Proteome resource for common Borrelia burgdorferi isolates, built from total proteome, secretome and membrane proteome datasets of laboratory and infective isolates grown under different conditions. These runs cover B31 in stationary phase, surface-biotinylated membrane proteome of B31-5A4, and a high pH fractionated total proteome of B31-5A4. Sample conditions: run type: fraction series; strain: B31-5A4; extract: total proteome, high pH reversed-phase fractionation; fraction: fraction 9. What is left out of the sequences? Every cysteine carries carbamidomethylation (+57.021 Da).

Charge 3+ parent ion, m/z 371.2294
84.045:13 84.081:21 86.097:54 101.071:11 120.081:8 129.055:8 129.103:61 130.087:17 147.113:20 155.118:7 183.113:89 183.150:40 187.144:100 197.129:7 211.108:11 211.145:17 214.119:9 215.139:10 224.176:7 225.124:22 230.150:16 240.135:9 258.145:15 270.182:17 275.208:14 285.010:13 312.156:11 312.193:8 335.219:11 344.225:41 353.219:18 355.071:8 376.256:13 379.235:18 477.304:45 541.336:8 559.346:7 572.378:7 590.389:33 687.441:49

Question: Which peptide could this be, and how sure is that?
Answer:
* (-18.01)-EVTIPLTTKK	99%

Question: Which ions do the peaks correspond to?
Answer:
147.11  y1
275.21  y2
376.26  y3
477.30  y4
590.39  y5
687.44  y6
344.23  y6^2
211.11  b2
312.16  b3
129.10  y1-H2O
130.09  y1-NH3
230.15  y4-H2O^2
572.38  y5-H2O
335.22  y6-H2O^2
84.05  a1
183.11  a2
183.15  IP-CO internal
187.14  TI-CO internal
197.13  TI-H2O internal
211.15  IP internal
215.14  TI internal
312.19  TIP internal
541.34  PLTTK internal
84.08  Imm-K-NH3
86.10  Imm-L/I

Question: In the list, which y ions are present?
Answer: y1, y2, y3, y4, y5 and y6.

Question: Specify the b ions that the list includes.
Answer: b2 and b3.

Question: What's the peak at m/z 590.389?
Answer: Assignment for m/z 590.389: y5, i.e. the last 5 residues (LTTKK), charge 1+.

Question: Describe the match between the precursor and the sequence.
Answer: +1.4 ppm, based on a calculated m/z of 371.2289.